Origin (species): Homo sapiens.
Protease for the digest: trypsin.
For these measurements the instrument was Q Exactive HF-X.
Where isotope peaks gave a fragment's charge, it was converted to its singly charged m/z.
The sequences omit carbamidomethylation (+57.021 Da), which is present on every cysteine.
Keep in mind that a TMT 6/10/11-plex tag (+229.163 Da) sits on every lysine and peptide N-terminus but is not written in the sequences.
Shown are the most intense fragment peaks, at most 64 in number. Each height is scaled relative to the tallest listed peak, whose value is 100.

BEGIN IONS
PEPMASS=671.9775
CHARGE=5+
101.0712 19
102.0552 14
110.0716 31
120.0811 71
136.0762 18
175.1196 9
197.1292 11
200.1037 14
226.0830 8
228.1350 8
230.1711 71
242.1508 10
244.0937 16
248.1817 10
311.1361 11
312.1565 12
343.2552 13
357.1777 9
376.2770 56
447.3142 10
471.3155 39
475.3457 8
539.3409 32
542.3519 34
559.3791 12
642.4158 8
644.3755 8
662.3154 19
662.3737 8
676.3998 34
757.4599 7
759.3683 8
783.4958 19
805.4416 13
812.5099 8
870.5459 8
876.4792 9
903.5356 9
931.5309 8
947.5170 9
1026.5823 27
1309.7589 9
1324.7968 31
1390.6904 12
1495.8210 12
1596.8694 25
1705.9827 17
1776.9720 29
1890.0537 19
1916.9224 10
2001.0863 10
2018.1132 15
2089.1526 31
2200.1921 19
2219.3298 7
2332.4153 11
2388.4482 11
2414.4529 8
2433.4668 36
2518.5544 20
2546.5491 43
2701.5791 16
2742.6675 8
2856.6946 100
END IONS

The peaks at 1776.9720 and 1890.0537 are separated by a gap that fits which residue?
The observed gap, 113.0817, agrees with the residue mass of leucine or isoleucine (L/I), 113.0841.

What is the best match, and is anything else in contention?
LQAQLNELQAQLSQKEQAAEHYK (99%)

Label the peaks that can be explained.
  376.2770 y_1 +K
  539.3409 y_2 +Y
  676.3998 y_3 +H
  805.4416 y_4 +E
  876.4792 y_5 +A
  947.5170 y_6 +A
  1776.9720 y_11
  1890.0537 y_12 +L
  2018.1132 y_13 +Q
  2089.1526 y_14 +A
  343.2552 b_1 +L
  471.3155 b_2 +Q
  542.3519 b_3 +A
  783.4958 b_5 +QL
  1026.5823 b_7 +NE
  2001.0863 y_13-NH3
  2200.1921 y_15-NH3
  357.1777 int LNE
  101.0712 imm(Q)
  102.0552 imm(E)
  110.0716 imm(H)
  136.0762 imm(Y)
  230.1711 tag ion

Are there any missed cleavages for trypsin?
1 altogether: after K15.